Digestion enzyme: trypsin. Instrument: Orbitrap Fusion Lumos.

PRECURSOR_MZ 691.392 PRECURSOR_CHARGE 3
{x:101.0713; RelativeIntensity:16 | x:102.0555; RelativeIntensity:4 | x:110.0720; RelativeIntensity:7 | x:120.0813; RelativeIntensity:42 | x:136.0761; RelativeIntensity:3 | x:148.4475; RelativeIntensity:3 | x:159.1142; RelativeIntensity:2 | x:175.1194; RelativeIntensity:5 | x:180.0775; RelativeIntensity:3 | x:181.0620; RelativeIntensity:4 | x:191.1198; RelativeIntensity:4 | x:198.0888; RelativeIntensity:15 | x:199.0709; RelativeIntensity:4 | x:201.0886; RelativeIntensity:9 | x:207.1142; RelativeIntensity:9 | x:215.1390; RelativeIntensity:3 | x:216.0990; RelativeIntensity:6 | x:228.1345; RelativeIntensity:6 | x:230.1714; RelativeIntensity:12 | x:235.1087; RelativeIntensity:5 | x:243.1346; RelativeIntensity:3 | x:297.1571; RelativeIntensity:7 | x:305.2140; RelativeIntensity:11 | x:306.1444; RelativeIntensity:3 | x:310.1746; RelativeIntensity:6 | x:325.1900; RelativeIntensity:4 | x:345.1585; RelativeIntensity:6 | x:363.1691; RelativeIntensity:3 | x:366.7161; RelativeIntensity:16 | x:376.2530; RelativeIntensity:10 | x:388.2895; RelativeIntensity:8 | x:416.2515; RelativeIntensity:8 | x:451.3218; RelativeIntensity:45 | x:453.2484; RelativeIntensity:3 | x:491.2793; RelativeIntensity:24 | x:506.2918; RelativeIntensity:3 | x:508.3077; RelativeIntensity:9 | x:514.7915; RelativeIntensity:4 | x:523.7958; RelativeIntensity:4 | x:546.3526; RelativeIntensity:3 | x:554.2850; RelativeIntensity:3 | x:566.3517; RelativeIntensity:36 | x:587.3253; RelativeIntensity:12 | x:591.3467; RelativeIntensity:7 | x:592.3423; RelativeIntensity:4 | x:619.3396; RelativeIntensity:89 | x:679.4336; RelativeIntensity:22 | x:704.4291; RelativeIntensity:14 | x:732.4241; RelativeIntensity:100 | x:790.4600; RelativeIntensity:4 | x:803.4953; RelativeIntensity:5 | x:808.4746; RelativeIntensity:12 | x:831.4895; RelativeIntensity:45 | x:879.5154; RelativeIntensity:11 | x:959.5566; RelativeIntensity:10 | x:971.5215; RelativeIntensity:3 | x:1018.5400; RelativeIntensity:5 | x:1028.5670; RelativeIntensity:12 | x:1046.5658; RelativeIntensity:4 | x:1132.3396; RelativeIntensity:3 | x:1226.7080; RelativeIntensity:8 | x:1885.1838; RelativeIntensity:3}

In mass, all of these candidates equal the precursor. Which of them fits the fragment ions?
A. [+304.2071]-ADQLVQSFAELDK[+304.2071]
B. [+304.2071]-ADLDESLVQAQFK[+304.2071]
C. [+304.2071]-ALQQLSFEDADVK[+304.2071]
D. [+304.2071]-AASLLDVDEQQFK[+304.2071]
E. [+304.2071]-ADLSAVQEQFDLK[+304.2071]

Option A. Matched b and y ions by option: 11 for A, 3 for B, 2 for C, 2 for D and 4 for E.

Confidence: 0.99
Assignments:
* 451.3218 = y1 +K[+304.2071]
* 566.3517 = y2 +D
* 679.4336 = y3 +L
* 808.4746 = y4 +E
* 879.5154 = y5 +A
* 376.2530 = b1 +[+304.2071]-A
* 491.2793 = b2 +D
* 619.3396 = b3 +Q
* 732.4241 = b4 +L
* 831.4895 = b5 +V
* 959.5566 = b6 +Q
* 790.4600 = y4-H2O
* 1028.5670 = b7-H2O
* 591.3467 = a3
* 704.4291 = a4
* 803.4953 = a5
* 198.0888 = int. QS-H2O
* 201.0886 = int. AE
* 207.1142 = int. SF-CO
* 215.1390 = int. EL-CO
* 216.0990 = int. QS
* 228.1345 = int. VQ
* 235.1087 = int. SF
* 243.1346 = int. EL
* 306.1444 = int. SFA
* 345.1585 = int. QSF-H2O
* 363.1691 = int. QSF
* 101.0713 = imm. Q
* 102.0555 = imm. E
* 120.0813 = imm. F
* 305.2140 = whole tag